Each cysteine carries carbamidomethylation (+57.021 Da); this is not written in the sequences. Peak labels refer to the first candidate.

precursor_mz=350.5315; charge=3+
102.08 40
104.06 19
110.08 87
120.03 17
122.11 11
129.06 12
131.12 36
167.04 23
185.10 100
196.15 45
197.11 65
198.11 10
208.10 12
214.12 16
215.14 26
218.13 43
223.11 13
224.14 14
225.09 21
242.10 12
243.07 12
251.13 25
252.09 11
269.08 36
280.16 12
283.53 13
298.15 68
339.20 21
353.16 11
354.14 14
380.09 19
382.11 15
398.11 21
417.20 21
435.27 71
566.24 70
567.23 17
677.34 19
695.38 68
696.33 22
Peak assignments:
ion	m/z
y1	185.10
y2	298.15
y3	435.27
y3(2+)	218.13
y4	566.24
y4(2+)	283.53
y5	695.38
b2	242.10
b4(2+)	243.07
y2-H2O	280.16
y3-H2O	417.20
y5-H2O	677.34
b2-H2O	224.14
b2-NH3	225.09
a2	214.12
imm M	104.06
imm H	110.08
y4 isotope	567.23
y5 isotope	696.33
Putative IDs:
1. LQLEMHLR(+10) [secure, 99%]
Modifications: a heavy SILAC label on R8
Monoisotopic mass: 1048.5727 Da
Explained intensity: 59%
Neutral mass: 1048.573 Da

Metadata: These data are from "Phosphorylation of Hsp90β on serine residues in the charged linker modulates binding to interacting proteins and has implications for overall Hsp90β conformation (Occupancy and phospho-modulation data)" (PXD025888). Source organism: Homo sapiens. Acquired on Orbitrap Fusion. Fragment m/z values are accurate only to about 0.5.